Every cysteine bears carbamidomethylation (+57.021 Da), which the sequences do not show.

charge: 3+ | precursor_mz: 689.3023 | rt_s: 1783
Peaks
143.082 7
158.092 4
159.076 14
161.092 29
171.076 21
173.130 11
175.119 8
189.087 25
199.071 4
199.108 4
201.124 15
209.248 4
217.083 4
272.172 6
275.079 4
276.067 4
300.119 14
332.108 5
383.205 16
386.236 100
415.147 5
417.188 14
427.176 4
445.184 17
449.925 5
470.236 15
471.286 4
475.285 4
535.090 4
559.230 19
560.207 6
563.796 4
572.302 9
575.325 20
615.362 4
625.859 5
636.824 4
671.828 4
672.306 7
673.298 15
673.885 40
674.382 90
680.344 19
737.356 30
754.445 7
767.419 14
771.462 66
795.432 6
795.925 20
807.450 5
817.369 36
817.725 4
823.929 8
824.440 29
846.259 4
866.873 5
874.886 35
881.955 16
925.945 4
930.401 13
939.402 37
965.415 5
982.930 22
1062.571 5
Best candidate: TSEDCNSEQEDPFVRPR (confident, 99%)
Modified residues: only the fixed ones; Formula: C83H128N26O34S; Bond coverage: 11 of 16; Protein's organism: Toxoplasma gondii; Residues whose order the peaks leave open: Q9-D11, P12-R15
Ions assigned: y1-NH3 (158.09), a2 (161.09), b2-H2O (171.08), y1 (175.12), b2 (189.09), int(SE-H2O) (199.07), int(SE) (217.08), y2 (272.17), int(CN) (275.08), int(DC) (276.07), b3-H2O (300.12), int(SED) (332.11), y6 2+ (386.24), b4-H2O (415.15), y9-NH3 2+ (563.80), y9 2+ (572.30), y10 2+ (636.82), y11-NH3 2+ (671.83), y11 2+ (680.34), y12 2+ (737.36), y6-NH3 (754.45), y6 (771.46), y13 2+ (817.37), y14 2+ (874.89), y15-H2O 2+ (930.40), y15 2+ (939.40), y16 2+ (982.93)

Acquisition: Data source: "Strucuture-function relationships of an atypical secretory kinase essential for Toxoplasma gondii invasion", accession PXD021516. The sample derives from Toxoplasma gondii GT1. The enzyme used for digestion was trypsin. What were the spectra measured on? Q Exactive Plus.